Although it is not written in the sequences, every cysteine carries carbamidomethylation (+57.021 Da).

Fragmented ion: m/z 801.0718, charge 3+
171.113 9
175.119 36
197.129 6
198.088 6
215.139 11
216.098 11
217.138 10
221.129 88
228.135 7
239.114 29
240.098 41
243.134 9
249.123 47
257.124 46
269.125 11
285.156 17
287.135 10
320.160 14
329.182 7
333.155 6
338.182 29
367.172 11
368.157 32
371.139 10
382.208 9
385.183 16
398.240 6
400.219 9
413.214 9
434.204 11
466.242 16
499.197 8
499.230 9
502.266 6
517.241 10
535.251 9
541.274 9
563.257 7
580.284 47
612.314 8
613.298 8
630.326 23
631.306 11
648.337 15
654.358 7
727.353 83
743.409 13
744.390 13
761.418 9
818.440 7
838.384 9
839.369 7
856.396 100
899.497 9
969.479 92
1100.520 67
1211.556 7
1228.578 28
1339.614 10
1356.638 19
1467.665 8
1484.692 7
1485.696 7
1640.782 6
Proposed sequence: TFANTLIGVQQQMLEFNQYR
Chance of being right: 99%
Chemical formula: C107H165N29O32S | Calculated mass: 2400.1896 Da | Precursor error: +1.6 ppm | Explained intensity: 84% | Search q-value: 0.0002 | Neutral mass: 2400.194 Da
Peak annotations:
171.113 9 int(IG)
175.119 36 y1
197.129 6 int(TL-H2O)
198.088 6 int(NT-H2O)
215.139 11 int(TL)
216.098 11 int(NT)
217.138 10 none
221.129 88 a2
228.135 7 int(VQ)
239.114 29 none
240.098 41 none
243.134 9 int(LE)
249.123 47 b2
257.124 46 int(QQ)
269.125 11 int(ANT-H2O)
285.156 17 int(GVQ)
287.135 10 int(ANT)
320.160 14 b3
329.182 7 int(NTL)
333.155 6 int(FAN)
338.182 29 y2
367.172 11 none
368.157 32 none
371.139 10 none
382.208 9 none
385.183 16 int(QQQ)
398.240 6 int(IGVQ)
400.219 9 int(ANTL)
413.214 9 int(GVQQ)
434.204 11 b4
466.242 16 y3
499.197 8 none
499.230 9 none
502.266 6 none
517.241 10 b5-H2O
535.251 9 b5
541.274 9 none
563.257 7 y4-NH3
580.284 47 y4
612.314 8 none
613.298 8 none
630.326 23 b6-H2O
631.306 11 b6-NH3
648.337 15 b6
654.358 7 none
727.353 83 y5
743.409 13 b7-H2O
744.390 13 b7-NH3
761.418 9 b7
818.440 7 b8
838.384 9 y6-H2O
839.369 7 y6-NH3
856.396 100 y6
899.497 9 b9-H2O
969.479 92 y7
1100.520 67 y8
1211.556 7 y9-NH3
1228.578 28 y9
1339.614 10 y10-NH3
1356.638 19 y10
1467.665 8 y11-NH3
1484.692 7 y11
1485.696 7 y11 M+1
1640.782 6 y13

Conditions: Digestion enzyme: trypsin. Mass spectrometer used: Q Exactive.